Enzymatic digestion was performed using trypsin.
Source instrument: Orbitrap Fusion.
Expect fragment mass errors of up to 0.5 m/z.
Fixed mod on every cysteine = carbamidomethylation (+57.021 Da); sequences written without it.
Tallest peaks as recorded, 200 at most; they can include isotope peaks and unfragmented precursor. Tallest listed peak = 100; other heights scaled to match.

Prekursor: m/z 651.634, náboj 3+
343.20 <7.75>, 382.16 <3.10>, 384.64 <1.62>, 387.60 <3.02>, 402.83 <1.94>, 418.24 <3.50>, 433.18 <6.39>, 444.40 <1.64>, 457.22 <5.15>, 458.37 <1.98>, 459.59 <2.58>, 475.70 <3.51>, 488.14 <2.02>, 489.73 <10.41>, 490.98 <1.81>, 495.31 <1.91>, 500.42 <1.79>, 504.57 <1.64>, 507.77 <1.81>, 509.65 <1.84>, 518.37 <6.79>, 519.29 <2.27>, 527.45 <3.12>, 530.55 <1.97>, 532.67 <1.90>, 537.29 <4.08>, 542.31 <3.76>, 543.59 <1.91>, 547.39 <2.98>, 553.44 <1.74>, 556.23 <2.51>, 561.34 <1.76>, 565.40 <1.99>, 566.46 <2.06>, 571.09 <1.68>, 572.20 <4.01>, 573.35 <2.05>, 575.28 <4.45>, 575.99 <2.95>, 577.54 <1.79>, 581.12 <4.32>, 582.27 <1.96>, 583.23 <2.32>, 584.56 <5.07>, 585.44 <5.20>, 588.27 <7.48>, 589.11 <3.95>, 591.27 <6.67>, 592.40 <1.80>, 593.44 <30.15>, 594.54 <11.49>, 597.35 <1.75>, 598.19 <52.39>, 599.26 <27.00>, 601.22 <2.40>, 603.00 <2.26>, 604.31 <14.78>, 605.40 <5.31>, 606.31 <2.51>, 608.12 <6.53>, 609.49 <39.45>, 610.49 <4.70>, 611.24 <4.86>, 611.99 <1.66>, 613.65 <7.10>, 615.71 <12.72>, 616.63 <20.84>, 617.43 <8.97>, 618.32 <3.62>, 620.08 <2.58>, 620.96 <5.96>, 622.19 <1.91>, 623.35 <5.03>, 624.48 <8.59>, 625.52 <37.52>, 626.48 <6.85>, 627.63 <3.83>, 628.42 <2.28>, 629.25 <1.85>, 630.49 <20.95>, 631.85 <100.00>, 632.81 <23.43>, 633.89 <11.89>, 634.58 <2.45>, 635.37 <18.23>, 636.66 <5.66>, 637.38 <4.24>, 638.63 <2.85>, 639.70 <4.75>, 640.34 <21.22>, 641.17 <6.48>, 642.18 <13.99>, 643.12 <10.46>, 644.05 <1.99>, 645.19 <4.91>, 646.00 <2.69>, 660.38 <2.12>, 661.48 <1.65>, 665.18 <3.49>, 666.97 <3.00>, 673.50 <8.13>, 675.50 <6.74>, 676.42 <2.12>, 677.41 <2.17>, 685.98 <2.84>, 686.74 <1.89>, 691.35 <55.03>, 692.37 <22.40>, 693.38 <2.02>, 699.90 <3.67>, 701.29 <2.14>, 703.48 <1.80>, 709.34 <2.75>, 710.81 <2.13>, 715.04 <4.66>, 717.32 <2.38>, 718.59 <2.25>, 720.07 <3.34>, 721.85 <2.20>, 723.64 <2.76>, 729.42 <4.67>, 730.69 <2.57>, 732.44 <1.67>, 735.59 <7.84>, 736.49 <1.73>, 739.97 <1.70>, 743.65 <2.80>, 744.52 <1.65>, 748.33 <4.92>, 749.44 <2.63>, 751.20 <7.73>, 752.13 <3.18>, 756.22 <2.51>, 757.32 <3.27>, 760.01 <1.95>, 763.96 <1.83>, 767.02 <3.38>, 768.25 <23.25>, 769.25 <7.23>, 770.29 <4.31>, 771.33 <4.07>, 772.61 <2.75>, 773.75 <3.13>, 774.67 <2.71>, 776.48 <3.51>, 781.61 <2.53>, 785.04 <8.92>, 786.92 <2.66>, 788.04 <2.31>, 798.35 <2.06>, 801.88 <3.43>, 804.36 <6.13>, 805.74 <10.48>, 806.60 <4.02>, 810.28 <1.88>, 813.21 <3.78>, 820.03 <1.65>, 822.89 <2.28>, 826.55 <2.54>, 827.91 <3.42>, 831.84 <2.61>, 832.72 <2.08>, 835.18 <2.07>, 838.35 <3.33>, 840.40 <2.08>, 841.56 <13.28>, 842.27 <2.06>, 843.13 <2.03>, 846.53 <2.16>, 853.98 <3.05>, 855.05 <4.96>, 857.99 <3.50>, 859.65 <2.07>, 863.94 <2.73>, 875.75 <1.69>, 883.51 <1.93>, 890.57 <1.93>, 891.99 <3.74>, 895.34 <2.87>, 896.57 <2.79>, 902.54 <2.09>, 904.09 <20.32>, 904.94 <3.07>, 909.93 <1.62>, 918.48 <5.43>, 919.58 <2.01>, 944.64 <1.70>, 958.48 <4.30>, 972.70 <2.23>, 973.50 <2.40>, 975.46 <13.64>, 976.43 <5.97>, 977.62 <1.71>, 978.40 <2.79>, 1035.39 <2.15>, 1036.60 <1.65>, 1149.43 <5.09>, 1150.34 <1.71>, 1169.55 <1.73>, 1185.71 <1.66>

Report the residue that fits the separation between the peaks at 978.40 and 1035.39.
Peak-to-peak difference 56.99; matches glycine (G), residue mass 57.02.

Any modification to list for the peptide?
No, there is none to report.

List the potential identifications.
MCMNACPLGNISFNPVK - 0.99

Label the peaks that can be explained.
343.20 y3, 457.22 y4, 458.37 y4 isotope, 489.73 b8^2+, 593.44 y11^2+, 604.31 y5, 605.40 y5 isotope, 631.85 b11^2+, 673.50 y12^2+, 691.35 y6, 692.37 y6 isotope, 768.25 b6, 769.25 b6 isotope, 805.74 b14^2+, 904.09 b16^2+, 918.48 y8, 919.58 y8 isotope, 975.46 y9, 976.43 y9 isotope, 978.40 b8, 1035.39 b9, 1149.43 b10, 1150.34 b10 isotope

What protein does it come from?
4Fe-4S ferredoxin (B2M23_16020, A0AAC9QWD8), residues 90 to 106 (other genes whose proteins hold it: 1).

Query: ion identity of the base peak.
At m/z 631.85 the ion is b11^2+, which denotes the first 11 residues (MCMNACPLGNI), charge 2+.